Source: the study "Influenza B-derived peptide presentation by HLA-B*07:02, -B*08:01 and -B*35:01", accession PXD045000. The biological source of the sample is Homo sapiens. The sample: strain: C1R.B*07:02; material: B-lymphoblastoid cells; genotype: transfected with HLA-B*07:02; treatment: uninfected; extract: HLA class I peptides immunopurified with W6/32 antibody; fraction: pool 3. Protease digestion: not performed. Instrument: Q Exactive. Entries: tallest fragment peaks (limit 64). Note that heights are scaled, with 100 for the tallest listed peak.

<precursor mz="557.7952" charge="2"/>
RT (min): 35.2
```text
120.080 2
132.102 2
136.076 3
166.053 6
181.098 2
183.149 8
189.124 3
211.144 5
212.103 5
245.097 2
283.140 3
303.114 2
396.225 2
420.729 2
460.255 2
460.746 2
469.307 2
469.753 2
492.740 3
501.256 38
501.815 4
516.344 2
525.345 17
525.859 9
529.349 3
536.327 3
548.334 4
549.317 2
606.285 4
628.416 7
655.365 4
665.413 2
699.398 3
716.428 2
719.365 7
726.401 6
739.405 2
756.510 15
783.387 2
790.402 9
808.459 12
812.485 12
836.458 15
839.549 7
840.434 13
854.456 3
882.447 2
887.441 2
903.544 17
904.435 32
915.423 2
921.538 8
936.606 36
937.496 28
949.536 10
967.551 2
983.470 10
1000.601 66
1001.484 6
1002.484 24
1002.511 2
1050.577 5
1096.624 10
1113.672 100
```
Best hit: LPNALRFHM[+15.9949]
Reliability: 0.99
PTMs: oxidation on M9
Precursor error: +0.5 ppm
Backbone bonds with an ion: 8 of 8
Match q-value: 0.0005
Protein: DNA replication complex GINS protein PSF1 (GINS1, Q14691)
Taxon: Homo sapiens
Observed mass: 1113.576 Da
Peak identities:
```text
120.080 2 immonium F
132.102 2 ?
136.076 3 ?
166.053 6 y1
181.098 2 ?
183.149 8 a2
189.124 3 ?
211.144 5 b2
212.103 5 ?
245.097 2 ?
283.140 3 internal-PNA
303.114 2 y2
396.225 2 b4
420.729 2 ?
460.255 2 ?
460.746 2 ?
469.307 2 ?
469.753 2 ?
492.740 3 y8-NH3++
501.256 38 y8++
501.815 4 ?
516.344 2 ?
525.345 17 ?
525.859 9 ?
529.349 3 ?
536.327 3 ?
548.334 4 ?
549.317 2 ?
606.285 4 y4
628.416 7 ?
655.365 4 y5-CH4SO
665.413 2 b6
699.398 3 internal-PNALRF
716.428 2 ?
719.365 7 y5
726.401 6 y6-CH4SO
739.405 2 ?
756.510 15 ?
783.387 2 ?
790.402 9 y6
808.459 12 ?
812.485 12 b7
836.458 15 ?
839.549 7 ?
840.434 13 ?
854.456 3 ?
882.447 2 ?
887.441 2 ?
903.544 17 ?
904.435 32 y7
915.423 2 ?
921.538 8 a8
936.606 36 ?
937.496 28 y8-CH4SO
949.536 10 b8
967.551 2 ?
983.470 10 ?
1000.601 66 ?
1001.484 6 y8
1002.484 24 ?
1002.511 2 ?
1050.577 5 ?
1096.624 10 ?
1113.672 100 ?
```
Likely co-fragmented peptide: LPM[+15.9949]KVRALGL/2 at m/z 557.34, with y1 = 132.10 | y2 = 189.12 | y5 = 529.35 | y6 = 628.42 | y7 = 756.51 | y8 = 903.54 | y9 = 1000.60